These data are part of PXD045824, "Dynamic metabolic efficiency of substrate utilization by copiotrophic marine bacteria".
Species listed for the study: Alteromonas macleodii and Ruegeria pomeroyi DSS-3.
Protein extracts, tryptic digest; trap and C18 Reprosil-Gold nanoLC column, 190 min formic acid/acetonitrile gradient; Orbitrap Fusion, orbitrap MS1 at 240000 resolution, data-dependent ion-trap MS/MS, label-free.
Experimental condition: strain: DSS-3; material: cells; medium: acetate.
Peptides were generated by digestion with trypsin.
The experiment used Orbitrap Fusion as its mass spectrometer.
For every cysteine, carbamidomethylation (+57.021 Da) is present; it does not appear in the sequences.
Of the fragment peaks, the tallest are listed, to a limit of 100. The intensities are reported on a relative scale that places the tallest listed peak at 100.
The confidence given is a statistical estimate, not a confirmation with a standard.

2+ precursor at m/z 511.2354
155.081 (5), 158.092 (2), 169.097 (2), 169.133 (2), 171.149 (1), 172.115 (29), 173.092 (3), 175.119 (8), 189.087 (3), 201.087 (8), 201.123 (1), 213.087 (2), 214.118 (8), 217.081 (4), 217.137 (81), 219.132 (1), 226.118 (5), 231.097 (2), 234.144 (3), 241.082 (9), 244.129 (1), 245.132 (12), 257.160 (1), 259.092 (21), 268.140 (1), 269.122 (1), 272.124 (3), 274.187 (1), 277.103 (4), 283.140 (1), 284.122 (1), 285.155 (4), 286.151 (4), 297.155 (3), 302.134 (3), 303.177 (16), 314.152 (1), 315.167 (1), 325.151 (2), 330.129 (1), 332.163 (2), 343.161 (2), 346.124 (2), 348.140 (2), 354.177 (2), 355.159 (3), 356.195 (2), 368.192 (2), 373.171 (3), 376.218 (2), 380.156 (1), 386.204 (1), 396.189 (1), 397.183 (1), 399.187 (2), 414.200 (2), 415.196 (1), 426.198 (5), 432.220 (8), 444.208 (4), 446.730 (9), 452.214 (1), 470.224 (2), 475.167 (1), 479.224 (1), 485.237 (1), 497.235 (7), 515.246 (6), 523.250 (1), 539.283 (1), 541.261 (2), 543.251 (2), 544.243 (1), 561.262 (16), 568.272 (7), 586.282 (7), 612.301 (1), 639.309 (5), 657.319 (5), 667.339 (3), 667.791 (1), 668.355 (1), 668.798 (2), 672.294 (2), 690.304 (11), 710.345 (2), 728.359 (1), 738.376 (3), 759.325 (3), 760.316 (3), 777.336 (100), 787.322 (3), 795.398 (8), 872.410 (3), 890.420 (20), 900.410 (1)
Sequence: MLSEEEQR [almost certain, 99%]
Formula: C40H68N12O17S; Calculated mass: 1020.4546 Da; Mass error: +1.6 ppm; Backbone bonds with an ion: 7 of 7; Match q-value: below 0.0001; Source protein: Protein translocase subunit SecA 1 (secA1, Q5LWK0); Position in protein: 825-832; Protein's organism: Ruegeria pomeroyi; Precursor neutral mass: 1020.456 Da; Residues the ladder does not order: none
Ion assignments: 158.092 -> y1-NH3, 175.119 -> y1, 189.087 -> internal SE-CO, 201.123 -> internal LS, 217.081 -> internal SE, 217.137 -> a2, 231.097 -> internal EE-CO, 241.082 -> internal EE-H2O, 245.132 -> b2, 259.092 -> internal EE, 286.151 -> y2-NH3, 303.177 -> y2, 314.152 -> b3-H2O, 332.163 -> b3, 346.124 -> internal SEE, 415.196 -> y3-NH3, 432.220 -> y3, 475.167 -> internal SEEE, 543.251 -> y4-H2O, 561.262 -> y4, 672.294 -> y5-H2O, 690.304 -> y5, 759.325 -> y6-H2O, 760.316 -> y6-NH3, 777.336 -> y6, 872.410 -> y7-H2O, 890.420 -> y7